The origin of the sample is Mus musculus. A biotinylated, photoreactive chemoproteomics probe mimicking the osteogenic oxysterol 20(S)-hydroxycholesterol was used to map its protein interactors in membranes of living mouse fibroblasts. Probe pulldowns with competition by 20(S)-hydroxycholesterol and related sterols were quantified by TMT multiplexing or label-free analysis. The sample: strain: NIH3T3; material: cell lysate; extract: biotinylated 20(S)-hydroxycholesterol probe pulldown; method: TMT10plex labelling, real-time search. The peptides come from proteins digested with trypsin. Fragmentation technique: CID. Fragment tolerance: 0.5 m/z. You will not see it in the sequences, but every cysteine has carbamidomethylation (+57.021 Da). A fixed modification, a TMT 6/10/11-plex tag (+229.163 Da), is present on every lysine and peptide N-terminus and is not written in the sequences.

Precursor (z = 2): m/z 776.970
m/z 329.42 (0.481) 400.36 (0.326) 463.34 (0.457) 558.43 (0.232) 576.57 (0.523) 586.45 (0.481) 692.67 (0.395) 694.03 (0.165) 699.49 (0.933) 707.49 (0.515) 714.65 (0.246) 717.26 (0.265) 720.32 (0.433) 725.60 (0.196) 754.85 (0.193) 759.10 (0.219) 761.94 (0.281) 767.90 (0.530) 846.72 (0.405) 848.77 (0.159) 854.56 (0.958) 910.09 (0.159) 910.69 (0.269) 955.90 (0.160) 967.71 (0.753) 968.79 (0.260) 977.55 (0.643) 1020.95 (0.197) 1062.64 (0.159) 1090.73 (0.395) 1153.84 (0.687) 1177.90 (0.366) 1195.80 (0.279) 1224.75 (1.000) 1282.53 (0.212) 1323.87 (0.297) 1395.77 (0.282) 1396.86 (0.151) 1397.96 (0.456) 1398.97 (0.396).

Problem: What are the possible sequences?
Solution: VAWLFMLSK (99%)

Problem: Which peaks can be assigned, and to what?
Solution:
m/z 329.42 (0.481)[b(1)] 400.36 (0.326)[b(2)] 463.34 (0.457)[y(2)] 558.43 (0.232)[a(3) or y(3)-H2O] 576.57 (0.523)[y(3)] 586.45 (0.481)[b(3)] 692.67 (0.395)[unassigned] 694.03 (0.165)[unassigned] 699.49 (0.933)[b(4)] 707.49 (0.515)[y(4)] 714.65 (0.246)[unassigned] 717.26 (0.265)[unassigned] 720.32 (0.433)[unassigned] 725.60 (0.196)[unassigned] 754.85 (0.193)[unassigned] 759.10 (0.219)[unassigned] 761.94 (0.281)[unassigned] 767.90 (0.530)[precursor-H2O 2+] 846.72 (0.405)[b(5)] 848.77 (0.159)[unassigned] 854.56 (0.958)[y(5)] 910.09 (0.159)[unassigned] 910.69 (0.269)[unassigned] 955.90 (0.160)[unassigned] 967.71 (0.753)[y(6)] 968.79 (0.260)[y(6) isotope] 977.55 (0.643)[b(6)] 1020.95 (0.197)[unassigned] 1062.64 (0.159)[unassigned] 1090.73 (0.395)[b(7)] 1153.84 (0.687)[y(7)] 1177.90 (0.366)[b(8)] 1195.80 (0.279)[unassigned] 1224.75 (1.000)[y(8)] 1282.53 (0.212)[unassigned] 1323.87 (0.297)[unassigned] 1395.77 (0.282)[unassigned] 1396.86 (0.151)[unassigned] 1397.96 (0.456)[unassigned] 1398.97 (0.396)[unassigned].